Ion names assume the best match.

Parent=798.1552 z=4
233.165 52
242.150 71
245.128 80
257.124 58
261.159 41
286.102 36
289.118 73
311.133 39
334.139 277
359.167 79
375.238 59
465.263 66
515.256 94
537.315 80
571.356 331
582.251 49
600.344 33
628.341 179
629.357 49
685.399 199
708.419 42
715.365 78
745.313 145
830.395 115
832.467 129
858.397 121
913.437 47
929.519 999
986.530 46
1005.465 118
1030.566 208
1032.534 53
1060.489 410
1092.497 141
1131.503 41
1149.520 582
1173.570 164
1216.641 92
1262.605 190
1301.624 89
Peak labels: y3+ +TVR at 375.238 | y5+ +PV at 571.356 | y6+ +N at 685.399 | y7+ +F at 832.467 | y8+ +P at 929.519 | y8++ at 465.263 | y9+ +T at 1030.566 | y10+ +W at 1216.641 | b3+ +DRS at 359.167 | b5+ +GV at 515.256 | b6+ +I at 628.341 | b8+ +SD at 830.395 | b10+ +TE at 1060.489 | b11+ +L at 1173.570 | b12+ +Q at 1301.624 | b9-H2O+ at 913.437 | a6+ at 600.344 | internal-LQ at 242.150 | internal-PF at 245.128 | internal-QQ at 257.124
Proposed sequence: DRSGVISDTELQQALSNGTWTPFNPVTVR selected as M+1 [moderate, 80%] / DRSGVISDTELQQALSN[Deamidated]GTWTPFNPVTVR [very weak, 10%]
A deamidated peptide is hard to tell from a heavier isotope of the unmodified one.
Protein match: Programmed cell death protein 6 (PDCD6, O75340); Residues: 38-66; Taxon: Homo sapiens

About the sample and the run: The biological source of the sample is Homo sapiens. Conditions of this sample: material: cell line; strain: OVSAHO. Proteins were digested with trypsin. Fragmentation technique: HCD.